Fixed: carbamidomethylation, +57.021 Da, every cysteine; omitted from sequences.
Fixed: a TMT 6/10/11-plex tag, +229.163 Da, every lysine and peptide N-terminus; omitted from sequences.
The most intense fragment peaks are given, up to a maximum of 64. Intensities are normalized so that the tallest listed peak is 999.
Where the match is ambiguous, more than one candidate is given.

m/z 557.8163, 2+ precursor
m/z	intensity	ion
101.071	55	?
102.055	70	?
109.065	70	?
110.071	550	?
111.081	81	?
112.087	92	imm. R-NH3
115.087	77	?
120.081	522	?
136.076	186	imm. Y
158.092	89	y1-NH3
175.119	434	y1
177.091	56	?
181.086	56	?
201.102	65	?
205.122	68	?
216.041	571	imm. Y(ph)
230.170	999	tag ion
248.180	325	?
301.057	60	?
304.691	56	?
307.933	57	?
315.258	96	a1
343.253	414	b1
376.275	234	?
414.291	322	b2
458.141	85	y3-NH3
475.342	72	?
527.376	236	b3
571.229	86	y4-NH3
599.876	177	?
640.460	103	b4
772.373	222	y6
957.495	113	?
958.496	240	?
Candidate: LAILGY[Phospho]R
Reliability: 0.50
Also possible: IAILGY[Phospho]R (0.50)

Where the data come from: The origin of the sample is Mus musculus. Recorded for this sample: method: TMT labelled, phosphopeptide enrichment, LC-MS/MS; extract: phosphotyrosine enrichment. Digestion was done with trypsin. Fragmentation: HCD.